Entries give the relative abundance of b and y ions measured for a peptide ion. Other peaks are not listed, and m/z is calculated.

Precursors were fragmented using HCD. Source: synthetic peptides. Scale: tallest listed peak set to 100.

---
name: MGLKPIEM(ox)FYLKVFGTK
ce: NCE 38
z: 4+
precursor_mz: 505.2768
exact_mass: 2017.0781
mz: [147.113, 189.069, 248.160, 302.153, 305.182, 396.753, 452.250, 458.735, 478.284, 527.301, 530.286, 551.319, 551.818, 625.336, 640.385, 679.414, 689.857, 746.399, 769.428, 792.498, 794.926, 858.973, 916.463, 955.561, 1102.630, 1378.708, 1491.792]
intensity: [45.4, 16.6, 25.5, 7.3, 50.0, 4.7, 100.0, 3.5, 9.6, 4.6, 5.0, 72.5, 8.3, 6.1, 5.1, 56.1, 11.7, 8.2, 8.0, 49.6, 40.8, 4.6, 5.8, 34.2, 26.8, 8.7, 4.0]
label: ["y1", "b2", "y2", "b3", "y3", "y7++", "y4", "b8++", "y8++", "b5", "y13+++", "y5", "y9++", "y10++", "b6", "y6", "y11++", "y12++", "b7", "y7", "y13++", "y14++", "b8", "y8", "y9", "y11", "y12"]

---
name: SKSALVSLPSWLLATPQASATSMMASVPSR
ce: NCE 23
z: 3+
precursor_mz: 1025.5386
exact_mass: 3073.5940
mz: [175.119, 216.134, 359.204, 374.203, 458.272, 487.287, 545.304, 586.356, 616.341, 635.364, 673.388, 691.906, 727.424, 747.382, 760.863, 777.948, 786.472, 811.387, 878.422, 926.022, 959.990, 965.454, 969.538, 1053.030, 1055.581, 1066.502, 1137.539, 1145.072, 1156.636, 1224.571, 1230.137, 1265.656, 1269.720, 1295.608, 1309.172, 1382.804, 1423.667, 1453.841, 1520.720, 1554.889, 1621.767, 1692.804]
intensity: [7.1, 3.0, 68.5, 2.5, 11.7, 7.9, 9.1, 18.5, 12.0, 8.8, 4.1, 6.0, 6.3, 14.4, 100.0, 10.9, 30.4, 18.9, 13.1, 3.3, 5.9, 26.4, 3.5, 3.6, 3.2, 27.4, 23.3, 10.6, 6.4, 28.6, 2.7, 5.8, 10.7, 18.0, 2.8, 7.0, 5.8, 8.3, 84.6, 30.7, 11.4, 6.6]
label: ["y1", "b2", "y3", "b4", "y4", "b5", "y5", "b6", "y6", "b12++", "b7", "b13++", "b14++", "y7", "y15++", "b15++", "b8", "y16++", "y8", "b18++", "y19++", "y9", "b19++", "y20++", "b21++", "y10", "y11", "y22++", "b11", "y12", "b24++", "b25++", "b12", "y13", "b26++", "b13", "y14", "b14", "y15", "b15", "y16", "y17"]

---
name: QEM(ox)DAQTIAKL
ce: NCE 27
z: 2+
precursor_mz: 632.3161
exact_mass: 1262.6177
mz: [132.102, 258.108, 260.197, 331.234, 405.144, 444.318, 503.766, 520.171, 545.366, 566.769, 568.287, 591.208, 673.424, 719.266, 744.461, 820.314, 859.488, 933.398, 1004.435, 1006.524, 1135.566]
intensity: [10.1, 23.6, 93.6, 100.0, 7.3, 30.7, 25.8, 3.9, 58.1, 15.1, 6.6, 9.0, 39.2, 5.8, 33.9, 8.2, 53.4, 7.6, 13.9, 46.2, 8.1]
label: ["y1", "b2", "y2", "y3", "b3", "y4", "y9++", "b4", "y5", "b10++", "y10++", "b5", "y6", "b6", "y7", "b7", "y8", "b8", "b9", "y9", "y10"]

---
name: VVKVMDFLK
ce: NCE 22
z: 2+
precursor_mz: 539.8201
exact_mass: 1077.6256
mz: [147.113, 199.144, 260.197, 327.239, 407.265, 426.307, 440.752, 490.286, 522.292, 557.348, 653.333, 672.375, 752.401, 819.443, 880.496, 932.527, 979.565]
intensity: [10.2, 22.8, 2.1, 5.0, 20.3, 8.3, 100.0, 21.1, 5.6, 1.9, 17.4, 16.8, 32.1, 2.7, 43.6, 4.9, 1.9]
label: ["y1", "b2", "y2", "b3", "y3", "b4", "y7++", "y8++", "y4", "b5", "y5", "b6", "y6", "b7", "y7", "b8", "y8"]

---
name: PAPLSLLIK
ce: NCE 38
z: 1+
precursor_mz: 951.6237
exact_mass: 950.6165
mz: [147.113, 169.097, 260.197, 266.150, 373.281, 379.234, 466.266, 486.365, 573.397, 579.350, 686.481, 692.434, 783.534]
intensity: [47.4, 100.0, 28.8, 66.5, 31.8, 79.3, 61.2, 25.5, 26.3, 57.8, 7.5, 33.7, 40.8]
label: ["y1", "b2", "y2", "b3", "y3", "b4", "b5", "y4", "y5", "b6", "y6", "b7", "y7"]